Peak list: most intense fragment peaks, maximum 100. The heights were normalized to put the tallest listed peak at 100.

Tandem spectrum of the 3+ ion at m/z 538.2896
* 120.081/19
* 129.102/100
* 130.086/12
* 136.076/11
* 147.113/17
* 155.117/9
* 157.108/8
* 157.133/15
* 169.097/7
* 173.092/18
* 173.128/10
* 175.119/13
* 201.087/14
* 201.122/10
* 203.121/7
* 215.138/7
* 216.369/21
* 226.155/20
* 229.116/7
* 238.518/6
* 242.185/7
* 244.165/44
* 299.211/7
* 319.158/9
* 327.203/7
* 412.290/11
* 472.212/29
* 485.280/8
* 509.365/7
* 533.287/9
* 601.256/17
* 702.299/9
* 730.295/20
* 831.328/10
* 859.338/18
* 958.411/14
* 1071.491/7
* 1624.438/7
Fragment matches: y1 +K = 147.113, y2 +P = 244.165, b4 = 472.212, b5 +E = 601.256, b6 +E = 730.295, b7 +E = 859.338, b8 +V = 958.411, b9 +L = 1071.491, y1-H2O = 129.102, y1-NH3 = 130.086, y2-H2O = 226.155, a6 = 702.299, int. VLKA = 412.290
Peptide call: RAEDEEEVLKAVPK (very strong)
Cleavages seen: 8 of 13 | Neutral mass: 1611.847 Da

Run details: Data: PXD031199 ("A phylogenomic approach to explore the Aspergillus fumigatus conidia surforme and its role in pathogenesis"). Sample conditions: material: conidial surface peptides (trypsin shaving); medium: potato dextrose agar. The proteins were cleaved with trypsin. Recorded on Q Exactive HF.